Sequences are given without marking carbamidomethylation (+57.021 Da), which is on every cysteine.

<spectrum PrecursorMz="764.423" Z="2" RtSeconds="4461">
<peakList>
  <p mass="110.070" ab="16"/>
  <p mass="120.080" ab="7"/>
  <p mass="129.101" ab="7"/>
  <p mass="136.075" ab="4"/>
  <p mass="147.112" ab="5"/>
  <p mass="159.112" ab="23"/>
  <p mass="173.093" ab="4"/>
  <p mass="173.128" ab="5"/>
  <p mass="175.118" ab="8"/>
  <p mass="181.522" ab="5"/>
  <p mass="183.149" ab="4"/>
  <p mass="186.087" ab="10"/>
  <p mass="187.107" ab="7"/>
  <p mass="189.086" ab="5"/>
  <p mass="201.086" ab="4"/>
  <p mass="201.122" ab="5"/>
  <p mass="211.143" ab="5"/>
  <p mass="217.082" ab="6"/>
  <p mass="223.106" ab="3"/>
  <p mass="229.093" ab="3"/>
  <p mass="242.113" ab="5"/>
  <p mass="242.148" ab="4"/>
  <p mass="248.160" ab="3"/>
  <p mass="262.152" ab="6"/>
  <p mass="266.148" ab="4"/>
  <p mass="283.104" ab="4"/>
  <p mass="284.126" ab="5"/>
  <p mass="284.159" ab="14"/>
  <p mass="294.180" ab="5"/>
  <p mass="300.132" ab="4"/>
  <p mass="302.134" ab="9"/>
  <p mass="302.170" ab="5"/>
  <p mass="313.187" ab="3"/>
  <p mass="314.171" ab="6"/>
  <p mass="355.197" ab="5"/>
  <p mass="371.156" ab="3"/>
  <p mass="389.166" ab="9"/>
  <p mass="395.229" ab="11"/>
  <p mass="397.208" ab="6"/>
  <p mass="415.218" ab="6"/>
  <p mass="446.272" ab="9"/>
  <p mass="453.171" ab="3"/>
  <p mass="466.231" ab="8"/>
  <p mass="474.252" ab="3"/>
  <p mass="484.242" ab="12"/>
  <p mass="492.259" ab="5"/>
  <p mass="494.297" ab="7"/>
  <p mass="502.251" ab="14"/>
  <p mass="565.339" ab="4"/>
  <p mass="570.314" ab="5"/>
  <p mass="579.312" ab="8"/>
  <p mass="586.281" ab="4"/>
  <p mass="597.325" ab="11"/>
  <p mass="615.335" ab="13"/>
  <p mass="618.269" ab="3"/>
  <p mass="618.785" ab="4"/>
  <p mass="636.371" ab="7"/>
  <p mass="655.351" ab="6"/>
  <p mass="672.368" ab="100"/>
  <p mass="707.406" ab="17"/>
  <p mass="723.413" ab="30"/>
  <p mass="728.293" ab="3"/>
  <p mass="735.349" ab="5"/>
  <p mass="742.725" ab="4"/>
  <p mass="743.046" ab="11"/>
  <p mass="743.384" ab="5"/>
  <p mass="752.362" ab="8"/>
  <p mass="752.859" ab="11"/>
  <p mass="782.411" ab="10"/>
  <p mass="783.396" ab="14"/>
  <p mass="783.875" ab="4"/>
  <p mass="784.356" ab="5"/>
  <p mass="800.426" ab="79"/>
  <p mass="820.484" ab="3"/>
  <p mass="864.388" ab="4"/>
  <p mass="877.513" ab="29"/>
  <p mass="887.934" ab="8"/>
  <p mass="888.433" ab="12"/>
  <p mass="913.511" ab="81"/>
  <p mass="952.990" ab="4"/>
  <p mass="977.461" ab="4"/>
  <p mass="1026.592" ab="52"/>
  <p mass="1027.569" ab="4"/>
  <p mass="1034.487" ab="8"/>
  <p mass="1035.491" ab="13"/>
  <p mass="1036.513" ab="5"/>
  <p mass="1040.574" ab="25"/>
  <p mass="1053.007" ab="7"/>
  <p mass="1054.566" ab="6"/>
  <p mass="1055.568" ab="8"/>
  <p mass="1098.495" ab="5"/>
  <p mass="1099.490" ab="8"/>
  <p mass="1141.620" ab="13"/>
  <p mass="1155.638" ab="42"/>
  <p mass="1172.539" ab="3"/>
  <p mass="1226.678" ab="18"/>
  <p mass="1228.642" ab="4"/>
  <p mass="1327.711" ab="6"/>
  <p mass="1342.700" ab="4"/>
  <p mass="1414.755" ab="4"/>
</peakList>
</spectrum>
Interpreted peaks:
mz,ion
175.118,y1 +R
262.152,y2 +S
446.272,y4 +AL
672.368,y6 +PE
800.426,y7 +Q
913.511,y8 +I
1026.592,y9 +L
1155.638,y10 +E
1226.678,y11 +A
1327.711,y12 +T
1414.755,y13 +S
201.122,b2 +LS
302.170,b3 +T
502.251,b5 +AE
615.335,b6 +L
782.411,y7-H2O
783.396,y7-NH3
284.159,b3-H2O
355.197,b4-H2O
484.242,b5-H2O
597.325,b6-H2O
173.128,a2
173.093,internal TA
189.086,internal ST
201.086,internal AE
242.148,internal IQ
284.126,internal TAE-H2O
302.134,internal TAE
314.171,internal AEL
389.166,internal STAE
415.218,internal TAEL
Leading candidate: LSTAELIQPEALSR (secure)
Modified residues: none
Molecular formula: C66H114N18O23
Theoretical neutral mass: 1526.8304 Da
Matched intensity: 53%
Cleavages seen: 11 of 13
Protein match: HotDog ACOT-type domain-containing protein (TGME49_265360, S8EZA3)
Residues: 366-379
Observed mass: 1526.831 Da

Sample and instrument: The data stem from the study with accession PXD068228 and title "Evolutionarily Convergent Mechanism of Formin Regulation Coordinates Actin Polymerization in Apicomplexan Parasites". Biological source: Toxoplasma gondii ME49. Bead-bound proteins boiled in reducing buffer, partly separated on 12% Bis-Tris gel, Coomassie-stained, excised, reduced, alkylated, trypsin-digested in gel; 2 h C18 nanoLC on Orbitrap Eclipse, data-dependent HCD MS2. Experimental condition: strain: ME49; extract: in-gel tryptic digest. Protease used: trypsin. Note that the instrument was Orbitrap Eclipse.